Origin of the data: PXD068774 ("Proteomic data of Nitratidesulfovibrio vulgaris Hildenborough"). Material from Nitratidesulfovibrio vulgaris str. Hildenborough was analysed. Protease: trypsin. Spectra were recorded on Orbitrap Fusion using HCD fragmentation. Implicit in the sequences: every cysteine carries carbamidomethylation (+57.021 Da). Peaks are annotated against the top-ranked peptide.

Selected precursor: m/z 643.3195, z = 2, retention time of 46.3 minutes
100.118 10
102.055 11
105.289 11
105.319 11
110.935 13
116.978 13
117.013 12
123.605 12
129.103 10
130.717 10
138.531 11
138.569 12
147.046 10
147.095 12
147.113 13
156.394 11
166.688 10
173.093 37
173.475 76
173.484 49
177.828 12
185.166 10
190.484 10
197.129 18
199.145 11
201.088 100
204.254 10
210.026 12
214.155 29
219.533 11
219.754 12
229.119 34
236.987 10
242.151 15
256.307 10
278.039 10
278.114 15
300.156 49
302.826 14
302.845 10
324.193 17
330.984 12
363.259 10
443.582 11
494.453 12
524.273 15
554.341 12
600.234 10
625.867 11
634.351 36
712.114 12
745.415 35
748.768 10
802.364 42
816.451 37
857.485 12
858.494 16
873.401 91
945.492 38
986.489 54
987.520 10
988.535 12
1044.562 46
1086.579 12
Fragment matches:
| m/z | ion |
|---|---|
| 147.113 | y1 +K |
| 524.273 | y4 +DYV |
| 802.364 | y6 +YD |
| 873.401 | y7 +A |
| 986.489 | y8 +I |
| 201.088 | b2 +AE |
| 300.156 | b3 +V |
| 129.103 | y1-H2O |
| 173.093 | a2 |
| 102.055 | Imm-E |
Candidates, best first:
  AEVIAYDDYVK, firm
Formula: C59H88N12O20
Theoretical neutral mass: 1284.6238 Da
Taxon: Nitratidesulfovibrio vulgaris
Observed mass: 1284.624 Da
Residues the ladder does not order: A1-E2, Y6-D7, D8-V10
Likely interfering peptide: QLVEAGAEVEIK, charge 2, m/z 643.35; its peaks: b2 242.151, y7 745.415, y8 816.451, y9 945.492, y10 1044.562